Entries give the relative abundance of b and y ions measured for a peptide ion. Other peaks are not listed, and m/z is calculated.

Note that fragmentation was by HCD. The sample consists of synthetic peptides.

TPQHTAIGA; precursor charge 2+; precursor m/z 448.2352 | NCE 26
147.08 / 6801 [y2]
199.11 / 1400 [b2]
260.16 / 1500 [y3]
318.66 / 1600 [b6^2+]
397.71 / 9999 [y8^2+]
403.71 / 1100 [b8^2+]
569.30 / 3899 [y6]
636.31 / 6601 [b6]
697.36 / 2099 [y7]
749.39 / 3899 [b7]

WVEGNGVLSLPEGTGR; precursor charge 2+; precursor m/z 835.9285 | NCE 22
232.14 / 600 [y2]
286.15 / 1800 [b2]
333.19 / 100 [y3]
390.21 / 800 [y4]
415.20 / 1200 [b3]
472.22 / 200 [b4]
586.26 / 800 [b5]
616.30 / 9999 [y6]
628.83 / 100 [y13^2+]
643.28 / 400 [b6]
693.35 / 3100 [y14^2+]
729.39 / 2300 [y7]
742.35 / 1899 [b7]
742.89 / 400 [y15^2+]
816.42 / 5400 [y8]
855.44 / 1400 [b8]
929.51 / 6298 [y9]
942.47 / 800 [b9]
1028.57 / 800 [y10]
1055.55 / 2400 [b10]
1085.59 / 1700 [y11]
1199.64 / 500 [y12]
1256.66 / 1999 [y13]
1281.65 / 400 [b12]
1385.70 / 2300 [y14]

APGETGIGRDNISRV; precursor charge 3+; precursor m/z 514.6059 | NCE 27
169.10 / 1562 [b2]
355.16 / 625 [b4]
458.75 / 625 [y8^2+]
543.80 / 2187 [y10^2+]
594.33 / 3749 [y11^2+]
658.85 / 1250 [y12^2+]
687.36 / 9999 [y13^2+]
735.89 / 1874 [y14^2+]

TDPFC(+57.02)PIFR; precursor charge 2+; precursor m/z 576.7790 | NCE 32
175.12 / 1899 [y1]
217.08 / 1700 [b2]
314.13 / 300 [b3]
322.19 / 400 [y2]
346.68 / 600 [y5^2+]
435.27 / 200 [y3]
461.20 / 200 [b4]
468.74 / 9999 [y7^2+]
526.26 / 200 [y8^2+]
532.32 / 7099 [y4]
692.35 / 7900 [y5]
839.42 / 4799 [y6]
936.48 / 5600 [y7]

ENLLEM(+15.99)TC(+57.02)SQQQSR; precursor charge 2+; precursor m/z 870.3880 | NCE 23
175.12 / 2199 [y1]
244.09 / 3200 [b2]
262.15 / 3100 [y2]
357.18 / 6098 [b3]
390.21 / 4099 [y3]
470.26 / 3501 [b4]
518.27 / 4899 [y4]
599.30 / 3200 [b5]
692.30 / 5000 [y11^2+]
733.36 / 4499 [y6]
893.39 / 4599 [y7]
994.44 / 6699 [y8]
1141.47 / 6098 [y9]
1270.52 / 9999 [y10]
1383.60 / 3300 [y11]

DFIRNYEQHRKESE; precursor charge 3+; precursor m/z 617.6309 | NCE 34
148.06 / 7596 [y1]
263.10 / 5199 [b2]
324.67 / 400 [y5^2+]
376.19 / 600 [b3]
393.20 / 4397 [y6^2+]
405.20 / 1400 [b6^2+]
457.23 / 2398 [y7^2+]
469.72 / 600 [b7^2+]
492.23 / 2199 [y4]
521.75 / 800 [y8^2+]
532.29 / 2600 [b4]
603.28 / 1400 [y9^2+]
646.33 / 6797 [b5]
648.33 / 6997 [y5]
660.30 / 2600 [y10^2+]
680.33 / 2999 [b10^2+]
738.35 / 3399 [y11^2+]
744.38 / 5399 [b11^2+]
785.39 / 7995 [y6]
794.89 / 9999 [y12^2+]
808.90 / 3798 [b12^2+]
809.39 / 9793 [b6]
852.42 / 1599 [b13^2+]
868.43 / 800 [y13^2+]
913.45 / 4797 [y7]
938.44 / 8794 [b7]
1042.49 / 1199 [y8]
1066.50 / 3199 [b8]
1203.55 / 400 [b9]

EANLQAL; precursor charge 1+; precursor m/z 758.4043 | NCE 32
132.10 / 1300 [y1]
201.09 / 1400 [b2]
315.13 / 9999 [b3]
331.20 / 1200 [y3]
428.21 / 3000 [b4]
444.28 / 200 [y4]
556.27 / 600 [b5]
627.31 / 1000 [b6]

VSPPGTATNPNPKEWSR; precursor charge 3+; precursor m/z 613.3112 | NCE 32
175.12 / 1579 [y1]
187.11 / 790 [b2]
262.15 / 263 [y2]
401.71 / 2631 [y6^2+]
448.23 / 1316 [y3]
507.26 / 2370 [y8^2+]
564.28 / 527 [y9^2+]
577.27 / 2631 [y4]
614.81 / 790 [y10^2+]
650.33 / 1053 [y11^2+]
700.85 / 1053 [y12^2+]
705.37 / 790 [y5]
729.36 / 3422 [y13^2+]
777.89 / 9999 [y14^2+]
802.42 / 5000 [y6]
826.41 / 3685 [y15^2+]
916.46 / 527 [y7]
1013.52 / 2631 [y8]
1127.56 / 790 [y9]
1228.61 / 527 [y10]

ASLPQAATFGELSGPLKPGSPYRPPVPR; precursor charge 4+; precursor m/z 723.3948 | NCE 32
159.08 / 800 [b2]
175.12 / 500 [y1]
272.16 / 500 [b3]
283.18 / 200 [y5^2+]
408.23 / 400 [y11^3+]
450.93 / 200 [y12^3+]
491.29 / 300 [y8^2+]
497.27 / 200 [b5]
520.97 / 900 [y14^3+]
539.98 / 1200 [y15^3+]
563.31 / 400 [y10^2+]
565.35 / 1200 [y5]
568.31 / 200 [b6]
568.99 / 1400 [y16^3+]
606.68 / 1700 [y17^3+]
611.84 / 9999 [y11^2+]
649.70 / 400 [y18^3+]
668.71 / 3000 [y19^3+]
675.89 / 1700 [y12^2+]
717.73 / 2900 [y20^3+]
732.43 / 500 [y13^2+]
740.39 / 200 [b8]
751.41 / 3501 [y21^3+]
775.09 / 3999 [y22^3+]
776.08 / 1700 [b23^3+]
780.95 / 3601 [y14^2+]
798.77 / 6801 [y23^3+]
809.46 / 4599 [y15^2+]
841.46 / 1600 [y24^3+]
852.98 / 6201 [y16^2+]
873.81 / 4299 [y25^3+]
909.52 / 2400 [y17^2+]
911.50 / 200 [y26^3+]
974.04 / 800 [y18^2+]
1002.55 / 3401 [y19^2+]
1068.59 / 100 [y9]
1076.09 / 1800 [y20^2+]
1126.61 / 1600 [y21^2+]
1162.13 / 1200 [y22^2+]
1163.61 / 300 [b23^2+]
1197.65 / 1600 [y23^2+]
1222.67 / 400 [y11]
1261.68 / 200 [y24^2+]

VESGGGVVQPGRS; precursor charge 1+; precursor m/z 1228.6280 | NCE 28
416.23 / 2700 [y4]
487.21 / 1100 [b6]
544.28 / 800 [y5]
586.28 / 1300 [b7]
643.35 / 600 [y6]
685.35 / 700 [b8]
813.41 / 2700 [b9]
856.46 / 700 [y9]
913.48 / 500 [y10]
1000.52 / 9999 [y11]
1123.59 / 5000 [b12]

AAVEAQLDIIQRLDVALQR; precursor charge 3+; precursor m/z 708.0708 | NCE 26
143.08 / 1000 [b2]
175.12 / 200 [y1]
242.15 / 2199 [b3]
371.19 / 1899 [b4]
416.26 / 100 [y3]
442.23 / 1200 [b5]
485.79 / 600 [y8^2+]
487.30 / 300 [y4]
549.82 / 800 [y9^2+]
570.29 / 700 [b6]
586.37 / 600 [y5]
606.36 / 1500 [y10^2+]
654.87 / 300 [b12^2+]
662.91 / 1300 [y11^2+]
683.37 / 500 [b7]
701.39 / 600 [y6]
720.42 / 4099 [y12^2+]
768.92 / 200 [b14^2+]
776.96 / 5200 [y13^2+]
798.40 / 300 [b8]
814.48 / 100 [y7]
840.99 / 6498 [y14^2+]
876.51 / 9999 [y15^2+]
911.48 / 300 [b9]
941.03 / 9799 [y16^2+]
990.57 / 2500 [y17^2+]
1026.08 / 200 [y18^2+]

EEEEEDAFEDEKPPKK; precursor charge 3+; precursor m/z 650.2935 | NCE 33
147.11 / 2580 [y1]
259.09 / 5053 [b2]
275.21 / 323 [y2]
363.73 / 215 [y6^2+]
372.26 / 1398 [y3]
388.14 / 968 [b3]
421.24 / 538 [y7^2+]
469.31 / 9999 [y4]
485.76 / 1290 [y8^2+]
559.30 / 3764 [y9^2+]
594.82 / 3117 [y10^2+]
597.41 / 1827 [y5]
652.33 / 3654 [y11^2+]
716.85 / 3872 [y12^2+]
726.45 / 1505 [y6]
781.37 / 1827 [y13^2+]
841.48 / 2688 [y7]
845.89 / 1827 [y14^2+]
910.42 / 323 [y15^2+]
970.52 / 2795 [y8]
1117.59 / 1720 [y9]
1188.63 / 538 [y10]
1303.65 / 430 [y11]

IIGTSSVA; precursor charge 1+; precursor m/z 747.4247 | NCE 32
189.12 / 2380 [y2]
227.18 / 9999 [b2]
284.20 / 6191 [b3]
385.24 / 3691 [b4]
559.31 / 952 [b6]
634.34 / 1310 [y7]
658.38 / 1071 [b7]